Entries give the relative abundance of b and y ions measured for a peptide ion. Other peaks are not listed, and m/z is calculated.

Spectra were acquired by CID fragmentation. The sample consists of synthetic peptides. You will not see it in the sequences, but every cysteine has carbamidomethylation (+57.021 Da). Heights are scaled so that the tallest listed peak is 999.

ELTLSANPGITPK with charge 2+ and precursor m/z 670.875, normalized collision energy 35
> 243.13 30 <b2>
> 244.17 130 <y2>
> 344.18 90 <b3>
> 345.21 639 <y3>
> 457.27 60 <b4>
> 458.30 30 <y4>
> 499.29 50 <y10++>
> 515.32 20 <y5>
> 544.30 90 <b5>
> 549.81 290 <y11++>
> 606.35 10 <y12++>
> 612.37 649 <y6>
> 615.33 70 <b6>
> 726.41 509 <y7>
> 729.38 130 <b7>
> 797.45 639 <y8>
> 883.45 20 <b9>
> 884.48 999 <y9>
> 996.54 410 <b10>
> 997.57 390 <y10>
> 1097.58 170 <b11>
> 1098.62 260 <y11>

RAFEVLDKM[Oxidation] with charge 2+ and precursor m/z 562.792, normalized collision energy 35
> 166.05 44 <y1>
> 294.15 176 <y2>
> 375.21 22 <b3>
> 409.18 143 <y3>
> 480.27 22 <b8++>
> 484.74 11 <y8++>
> 504.26 198 <b4>
> 522.26 241 <y4>
> 603.32 329 <b5>
> 621.33 66 <y5>
> 716.41 637 <b6>
> 750.37 11 <y6>
> 831.44 999 <b7>
> 897.44 22 <y7>
> 959.53 494 <b8>
> 968.48 11 <y8>

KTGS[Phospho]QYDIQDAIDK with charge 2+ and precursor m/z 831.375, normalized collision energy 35
> 262.14 210 <y2>
> 287.17 20 <b3>
> 375.22 180 <y3>
> 401.72 10 <y7++>
> 430.66 40 <b7++>
> 446.26 749 <y4>
> 454.17 20 <b4>
> 459.23 40 <y8++>
> 487.20 50 <b8++>
> 540.76 30 <y9++>
> 551.23 80 <b9++>
> 561.29 450 <y5>
> 582.23 50 <b5>
> 604.79 10 <y10++>
> 608.75 40 <b10++>
> 644.27 80 <b11++>
> 688.29 100 <y11++>
> 689.35 490 <y6>
> 716.80 50 <y12++>
> 745.29 220 <b6>
> 758.32 130 <b13++>
> 767.33 300 <y13++>
> 802.43 999 <y7>
> 860.32 589 <b7>
> 917.46 589 <y8>
> 973.40 240 <b8>
> 1080.52 340 <y9>
> 1101.46 260 <b9>
> 1208.58 280 <y10>
> 1216.49 350 <b10>
> 1287.53 160 <b11>
> 1375.58 40 <y11>
> 1400.61 260 <b12>
> 1432.60 130 <y12>
> 1515.64 200 <b13>
> 1533.65 60 <y13>

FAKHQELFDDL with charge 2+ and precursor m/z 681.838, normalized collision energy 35
> 247.13 20 <y2>
> 347.21 10 <b3>
> 362.16 20 <y3>
> 371.19 10 <b6++>
> 427.73 40 <b7++>
> 484.27 30 <b4>
> 501.26 150 <b8++>
> 508.74 20 <y8++>
> 509.22 70 <y4>
> 558.78 589 <b9++>
> 572.79 80 <y9++>
> 608.30 80 <y10++>
> 612.33 70 <b5>
> 616.29 999 <b10++>
> 622.31 140 <y5>
> 741.37 110 <b6>
> 751.35 40 <y6>
> 854.45 210 <b7>
> 879.41 40 <y7>
> 1001.52 150 <b8>
> 1016.47 80 <y8>
> 1116.55 40 <b9>
> 1144.56 30 <y9>

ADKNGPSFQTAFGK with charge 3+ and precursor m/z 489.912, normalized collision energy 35
> 147.11 20 <y1>
> 187.07 40 <b2>
> 204.13 100 <y2>
> 215.11 20 <b4++>
> 243.62 80 <b5++>
> 262.15 30 <y5++>
> 292.15 60 <b6++>
> 315.17 30 <b3>
> 326.18 210 <y6++>
> 335.66 80 <b7++>
> 351.20 200 <y3>
> 399.71 200 <y7++>
> 409.20 340 <b8++>
> 422.24 300 <y4>
> 429.21 150 <b4>
> 443.23 30 <y8++>
> 473.22 549 <b9++>
> 486.23 10 <b5>
> 520.26 50 <y10++>
> 523.29 999 <y5>
> 559.27 200 <b11++>
> 577.29 100 <y11++>
> 583.28 40 <b6>
> 632.80 150 <b12++>
> 641.33 30 <y12++>
> 651.35 519 <y6>
> 661.31 50 <b13++>
> 670.32 260 <b7>
> 698.85 20 <y13++>
> 798.41 60 <y7>
> 817.38 100 <b8>
> 885.45 20 <y8>

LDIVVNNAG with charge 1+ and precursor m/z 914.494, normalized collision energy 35
> 375.16 42 <y4>
> 441.27 74 <b4>
> 474.23 181 <y5>
> 540.34 223 <b5>
> 573.30 53 <y6>
> 654.38 191 <b6>
> 686.38 53 <y7>
> 768.43 308 <b7>
> 801.41 32 <y8>
> 839.46 999 <b8>

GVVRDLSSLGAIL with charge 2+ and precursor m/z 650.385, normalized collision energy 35
> 245.19 60 <y2>
> 373.24 40 <y4>
> 412.27 20 <b4>
> 486.33 30 <y5>
> 492.78 30 <b10++>
> 527.29 60 <b5>
> 528.30 310 <b11++>
> 572.34 50 <y11++>
> 573.36 50 <y6>
> 584.84 999 <b12++>
> 621.87 300 <y12++>
> 640.38 90 <b6>
> 727.41 60 <b7>
> 814.44 30 <b8>
> 927.53 150 <b9>
> 984.55 20 <b10>
> 1055.58 330 <b11>

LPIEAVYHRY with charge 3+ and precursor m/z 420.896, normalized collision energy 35
> 211.14 67 <b2>
> 319.66 44 <y4++>
> 338.18 22 <y2>
> 404.71 67 <y6++>
> 469.23 111 <y7++>
> 475.24 44 <y3>
> 525.77 755 <y8++>
> 574.30 999 <y9++>
> 623.38 22 <b6>
> 638.30 67 <y4>

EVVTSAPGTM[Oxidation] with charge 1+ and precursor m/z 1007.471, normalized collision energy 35
> 421.18 999 <y4>
> 492.21 100 <y5>
> 579.24 30 <y6>
> 587.30 40 <b6>
> 680.29 60 <y7>
> 779.36 40 <y8>
> 842.43 50 <b9>

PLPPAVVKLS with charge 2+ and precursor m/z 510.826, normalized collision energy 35
> 211.14 60 <b2>
> 405.76 999 <y8++>
> 446.30 20 <y4>
> 458.30 50 <b9++>
> 575.36 20 <b6>
> 674.42 10 <b7>
> 713.46 20 <y7>
> 810.51 270 <y8>

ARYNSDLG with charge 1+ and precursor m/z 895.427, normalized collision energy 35
> 505.23 10 <y5>
> 592.28 10 <b5>
> 707.31 999 <b6>
> 820.39 70 <b7>

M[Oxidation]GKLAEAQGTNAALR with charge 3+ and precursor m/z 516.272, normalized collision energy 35
> 175.12 42 <y1>
> 272.66 21 <y5++>
> 288.20 83 <y2>
> 323.19 62 <y6++>
> 333.16 31 <b3>
> 351.70 73 <y7++>
> 359.24 427 <y3>
> 415.73 177 <y8++>
> 423.21 999 <b8++>
> 430.28 166 <y4>
> 446.24 31 <b4>
> 451.72 250 <b9++>
> 502.25 250 <b10++>
> 517.28 10 <b5>
> 544.32 333 <y5>
> 551.29 21 <y11++>
> 559.27 146 <b11++>
> 594.79 219 <b12++>
> 607.83 31 <y12++>
> 630.31 94 <b13++>
> 645.37 177 <y6>
> 646.32 177 <b6>
> 671.88 21 <y13++>
> 686.85 208 <b14++>
> 700.39 21 <y14++>
> 702.39 614 <y7>
> 717.36 229 <b7>
> 830.45 52 <y8>
> 845.42 156 <b8>
> 902.44 31 <b9>

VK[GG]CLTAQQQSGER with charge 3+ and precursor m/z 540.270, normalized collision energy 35
> 175.12 40 <y1>
> 288.64 40 <y5++>
> 304.16 40 <y2>
> 342.21 120 <b2>
> 352.67 140 <y6++>
> 358.69 100 <b5++>
> 361.18 250 <y3>
> 394.21 160 <b6++>
> 416.70 270 <y7++>
> 448.22 599 <y4>
> 452.22 200 <y8++>
> 458.24 380 <b7++>
> 502.24 190 <b3>
> 502.74 240 <y9++>
> 522.27 999 <b8++>
> 559.28 140 <y10++>
> 576.27 529 <y5>
> 586.30 350 <b9++>
> 615.33 160 <b4>
> 629.81 290 <b10++>
> 639.30 160 <y11++>
> 658.32 30 <b11++>
> 704.33 470 <y6>
> 716.38 280 <b5>
> 722.85 60 <b12++>
> 760.37 40 <y12++>
> 787.41 200 <b6>
> 832.39 100 <y7>
> 903.43 40 <y8>
> 915.47 110 <b7>
> 1043.53 20 <b8>